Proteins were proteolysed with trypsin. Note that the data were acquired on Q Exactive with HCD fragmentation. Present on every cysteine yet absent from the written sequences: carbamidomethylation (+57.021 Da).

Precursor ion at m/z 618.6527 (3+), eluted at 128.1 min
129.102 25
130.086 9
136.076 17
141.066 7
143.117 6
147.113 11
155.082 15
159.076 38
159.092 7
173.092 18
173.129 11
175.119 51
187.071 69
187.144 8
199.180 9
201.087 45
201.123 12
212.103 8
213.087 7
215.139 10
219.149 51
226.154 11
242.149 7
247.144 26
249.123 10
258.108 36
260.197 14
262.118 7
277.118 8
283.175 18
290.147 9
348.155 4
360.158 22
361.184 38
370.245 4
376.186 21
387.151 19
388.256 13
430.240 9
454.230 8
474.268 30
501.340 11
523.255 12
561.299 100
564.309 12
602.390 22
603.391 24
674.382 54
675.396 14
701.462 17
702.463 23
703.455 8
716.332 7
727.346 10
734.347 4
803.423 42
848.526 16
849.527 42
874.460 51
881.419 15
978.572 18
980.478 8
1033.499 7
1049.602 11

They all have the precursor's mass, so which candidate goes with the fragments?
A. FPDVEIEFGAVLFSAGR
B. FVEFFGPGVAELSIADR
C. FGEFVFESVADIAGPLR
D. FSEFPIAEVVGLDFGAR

Choose B, FVEFFGPGVAELSIADR. Totals of matched b and y ions: 2 for A, 15 for B, 3 for C and 1 for D.

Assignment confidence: 0.99
Peak annotations: 561.30: y5 | 674.38: y6 | 219.15: a2 | 175.12: y1 | 874.46: y8 | 201.09: int(AE) | 803.42: y7 | 361.18: y3 | 474.27: y4 | 247.14: b2 | 376.19: b3 | 173.09: int(AE-CO) | 155.08: int(GP) | 881.42: b8 | 201.12: int(LS) | 523.26: b4 | 564.31: y11^2+ | 173.13: int(LS-CO) | 727.35: b6 | 249.12: int(EF-CO) | 290.15: y2 | 212.10: int(GPG) | 277.12: int(EF) | 454.23: int(PGVAE) | 980.48: b9
Probable second peptide in the scan: DAAEFVTIQLK [z=2] - 147.11: y1 | 187.07: b2 | 258.11: b3 | 260.20: y2 | 387.15: b4 | 388.26: y3 | 501.34: y4 | 602.39: y5 | 848.53: y7